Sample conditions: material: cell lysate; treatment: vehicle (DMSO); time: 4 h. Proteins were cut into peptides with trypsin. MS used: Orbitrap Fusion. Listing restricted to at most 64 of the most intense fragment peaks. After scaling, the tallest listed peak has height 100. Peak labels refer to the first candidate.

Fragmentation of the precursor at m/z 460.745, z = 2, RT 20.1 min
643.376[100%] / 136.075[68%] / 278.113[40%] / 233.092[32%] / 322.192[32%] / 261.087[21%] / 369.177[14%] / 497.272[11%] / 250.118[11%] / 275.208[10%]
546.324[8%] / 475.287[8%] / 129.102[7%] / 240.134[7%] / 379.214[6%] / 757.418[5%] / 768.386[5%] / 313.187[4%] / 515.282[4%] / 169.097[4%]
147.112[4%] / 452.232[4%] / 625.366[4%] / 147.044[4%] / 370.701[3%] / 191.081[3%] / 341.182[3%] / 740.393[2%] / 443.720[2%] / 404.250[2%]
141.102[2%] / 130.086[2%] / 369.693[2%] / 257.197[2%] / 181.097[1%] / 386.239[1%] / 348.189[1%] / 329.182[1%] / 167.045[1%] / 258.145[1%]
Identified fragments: 147.11 = y1; 275.21 = y2; 404.25 = y3; 475.29 = y4; 546.32 = y5; 643.38 = y6; 322.19 = y6(2+); 757.42 = y7; 379.21 = y7(2+); 278.11 = b2; 129.10 = y1-H2O; 130.09 = y1-NH3; 257.20 = y2-H2O; 386.24 = y3-H2O; 625.37 = y6-H2O; 313.19 = y6-H2O(2+); 740.39 = y7-NH3; 370.70 = y7-NH3(2+); 261.09 = b2-NH3; 250.12 = a2; 452.23 = p-NH3(2+); 141.10 = internal-PA-CO; 169.10 = internal-PA; 240.13 = internal-PAA; 258.15 = internal-EK; 329.18 = internal-AEK; 369.18 = internal-PAAE; 497.27 = internal-PAAEK; 136.08 = Y immonium
Leading candidate: YNPAAEKK
How sure: high
Modifications: none
Calculated mass: 919.4763 Da
Explained intensity: 87%
Cleavages seen: 7 of 7
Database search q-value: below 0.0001
Precursor neutral mass: 919.475 Da
Residues the ladder does not order: none